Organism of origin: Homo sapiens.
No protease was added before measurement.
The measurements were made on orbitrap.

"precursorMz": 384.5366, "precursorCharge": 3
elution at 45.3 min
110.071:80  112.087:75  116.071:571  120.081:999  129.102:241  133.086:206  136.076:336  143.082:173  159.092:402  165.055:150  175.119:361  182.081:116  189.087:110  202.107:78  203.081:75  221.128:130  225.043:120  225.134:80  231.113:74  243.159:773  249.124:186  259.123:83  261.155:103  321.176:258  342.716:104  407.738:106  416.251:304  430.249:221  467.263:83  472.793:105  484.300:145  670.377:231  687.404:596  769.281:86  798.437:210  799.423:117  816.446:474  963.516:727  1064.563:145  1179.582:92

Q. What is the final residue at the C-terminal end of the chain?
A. R = arginine.

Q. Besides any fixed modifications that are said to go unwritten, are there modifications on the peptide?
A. None to report.

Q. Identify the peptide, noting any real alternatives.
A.
* STFEWVARR [99%]

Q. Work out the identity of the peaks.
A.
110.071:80 [?]  112.087:75 [imm R-NH3]  116.071:571 [?]  120.081:999 [imm F]  129.102:241 [?]  133.086:206 [?]  136.076:336 [?]  143.082:173 [?]  159.092:402 [imm W]  165.055:150 [?]  175.119:361 [y1]  182.081:116 [?]  189.087:110 [b2]  202.107:78 [?]  203.081:75 [?]  221.128:130 [TF-CO internal]  225.043:120 [?]  225.134:80 [?]  231.113:74 [TF-H2O internal]  243.159:773 [?]  249.124:186 [TF internal]  259.123:83 [?]  261.155:103 [?]  321.176:258 [?]  342.716:104 [?]  407.738:106 [?]  416.251:304 [?]  430.249:221 [?]  467.263:83 [?]  472.793:105 [?]  484.300:145 [y4-NH3]  670.377:231 [y5-NH3]  687.404:596 [y5]  769.281:86 [?]  798.437:210 [y6-H2O]  799.423:117 [y6-NH3]  816.446:474 [y6]  963.516:727 [y7]  1064.563:145 [y8]  1179.582:92 [?]

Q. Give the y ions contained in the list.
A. y1, y5, y6, y7 and y8.

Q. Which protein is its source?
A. ER degradation-enhancing alpha-mannosidase-like protein 1 (EDEM1, Q92611), residues 323 to 331.

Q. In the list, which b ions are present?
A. b2.

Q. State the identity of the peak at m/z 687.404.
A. m/z 687.404 represents y5, namely the last 5 residues (WVARR), charge 1+.